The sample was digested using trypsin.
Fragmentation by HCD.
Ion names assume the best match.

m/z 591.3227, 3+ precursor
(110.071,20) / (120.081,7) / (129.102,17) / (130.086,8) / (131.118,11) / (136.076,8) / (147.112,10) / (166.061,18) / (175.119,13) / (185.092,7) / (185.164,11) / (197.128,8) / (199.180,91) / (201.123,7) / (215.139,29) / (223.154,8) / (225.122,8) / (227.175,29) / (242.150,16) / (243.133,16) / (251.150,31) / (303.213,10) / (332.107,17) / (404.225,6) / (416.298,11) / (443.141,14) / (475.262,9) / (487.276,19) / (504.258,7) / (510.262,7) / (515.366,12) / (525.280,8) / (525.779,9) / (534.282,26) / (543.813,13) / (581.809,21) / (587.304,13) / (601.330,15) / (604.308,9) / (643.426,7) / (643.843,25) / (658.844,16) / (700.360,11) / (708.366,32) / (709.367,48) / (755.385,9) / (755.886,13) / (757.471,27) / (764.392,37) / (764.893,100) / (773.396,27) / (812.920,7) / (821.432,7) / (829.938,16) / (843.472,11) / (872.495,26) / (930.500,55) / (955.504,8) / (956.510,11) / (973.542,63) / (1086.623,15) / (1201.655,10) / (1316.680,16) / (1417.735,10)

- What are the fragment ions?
  147.112 (y1), 303.213 (y2), 416.298 (y3), 515.366 (y4), 643.426 (y5), 757.471 (y6), 872.495 (y7), 973.542 (y8), 487.276 (y8++), 1086.623 (y9), 543.813 (y9++), 1201.655 (y10), 601.330 (y10++), 1316.680 (y11), 658.844 (y11++), 1417.735 (y12), 709.367 (y12++), 773.396 (y13++), 829.938 (y14++), 227.175 (b2), 129.102 (y1-H2O), 130.086 (y1-NH3), 956.510 (y8-NH3), 700.360 (y12-H2O++), 764.392 (y13-H2O++), 821.432 (y14-NH3++), 199.180 (a2), 197.128 (internal-IT-H2O), 215.139 (internal-IT), 242.150 (internal-LQ), 332.107 (internal-TDD)

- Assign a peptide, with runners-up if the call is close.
  ILQTDDITDNQVLRK (prob. 0.99)

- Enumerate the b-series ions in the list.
  b2.

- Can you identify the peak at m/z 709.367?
  The peak at m/z 709.367 comes from y12++, that is, the last 12 residues (TDDITDNQVLRK), charge 2+.

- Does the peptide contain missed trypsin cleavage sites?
  1 found, after R14.